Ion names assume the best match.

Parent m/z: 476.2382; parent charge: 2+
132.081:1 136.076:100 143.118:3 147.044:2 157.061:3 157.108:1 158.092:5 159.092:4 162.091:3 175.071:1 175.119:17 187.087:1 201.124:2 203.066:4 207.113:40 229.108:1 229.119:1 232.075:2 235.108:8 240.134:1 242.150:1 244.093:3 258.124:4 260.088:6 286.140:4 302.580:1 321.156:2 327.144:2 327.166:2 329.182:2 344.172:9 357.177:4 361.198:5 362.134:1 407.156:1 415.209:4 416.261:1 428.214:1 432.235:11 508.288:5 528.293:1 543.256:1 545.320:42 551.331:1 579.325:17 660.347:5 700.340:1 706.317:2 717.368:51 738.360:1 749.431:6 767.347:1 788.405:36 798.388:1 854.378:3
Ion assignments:
175.119,y1+ +R
361.198,y2+ +W
432.235,y3+ +A
545.320,y4+ +I
660.347,y5+ +D
717.368,y6+ +G
788.405,y7+ +A
235.108,b2+ +YA
407.156,b4+ +GD
157.108,y1-H2O+
158.092,y1-NH3+
344.172,y2-NH3+
415.209,y3-NH3+
528.293,y4-NH3+
700.340,y6-NH3+
207.113,a2+
201.124,DI-CO internal
229.119,DI internal
244.093,AGD internal
258.124,AW internal
286.140,GDI internal
357.177,AGDI internal
136.076,imm Y
159.092,imm W
Top candidate: YAGDIAWR
Confidence in the match: high
PTMs: none; Mass error: +0.9 ppm; Taxon: Cajanus cajan; Order taken from the database: none

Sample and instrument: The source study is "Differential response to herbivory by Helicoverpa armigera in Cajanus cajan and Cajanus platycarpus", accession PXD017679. Organism: Cajanus cajan. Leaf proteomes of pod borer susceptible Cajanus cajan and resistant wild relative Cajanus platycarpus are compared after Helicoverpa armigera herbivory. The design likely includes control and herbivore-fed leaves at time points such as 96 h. Sample conditions: material: leaf. Peptides were generated by digestion with trypsin. MS instrument: Q Exactive HF.